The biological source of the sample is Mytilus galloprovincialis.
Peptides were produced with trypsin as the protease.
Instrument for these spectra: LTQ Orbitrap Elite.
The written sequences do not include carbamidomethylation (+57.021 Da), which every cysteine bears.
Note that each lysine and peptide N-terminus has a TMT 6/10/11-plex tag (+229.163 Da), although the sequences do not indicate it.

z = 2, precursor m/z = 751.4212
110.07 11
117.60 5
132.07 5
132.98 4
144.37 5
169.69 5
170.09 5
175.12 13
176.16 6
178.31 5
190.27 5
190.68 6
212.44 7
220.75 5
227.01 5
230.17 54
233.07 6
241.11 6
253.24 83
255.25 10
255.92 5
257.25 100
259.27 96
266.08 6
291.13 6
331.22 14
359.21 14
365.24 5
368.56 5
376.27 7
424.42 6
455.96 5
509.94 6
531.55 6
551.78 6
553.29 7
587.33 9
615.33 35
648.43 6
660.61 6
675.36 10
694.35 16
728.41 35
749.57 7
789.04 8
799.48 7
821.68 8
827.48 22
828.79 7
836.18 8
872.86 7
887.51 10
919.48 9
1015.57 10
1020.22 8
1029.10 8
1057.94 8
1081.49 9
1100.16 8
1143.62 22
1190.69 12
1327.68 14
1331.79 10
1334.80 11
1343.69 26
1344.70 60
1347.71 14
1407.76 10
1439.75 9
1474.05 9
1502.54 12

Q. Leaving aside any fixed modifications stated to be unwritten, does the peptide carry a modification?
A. None to report.

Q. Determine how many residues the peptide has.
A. It has 10 residues.

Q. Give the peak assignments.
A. 175.12 y1 +R, 675.36 y5, 887.51 y7 +IV, 1015.57 y8 +Q, 1143.62 y9 +Q, 359.21 b1 +E, 615.33 b3 +QQ, 728.41 b4 +I, 827.48 b5 +V, 331.22 a1, 587.33 a3, 230.17 intact tag

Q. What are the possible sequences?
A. EQQIVLNCIR
Posterior probability: 99%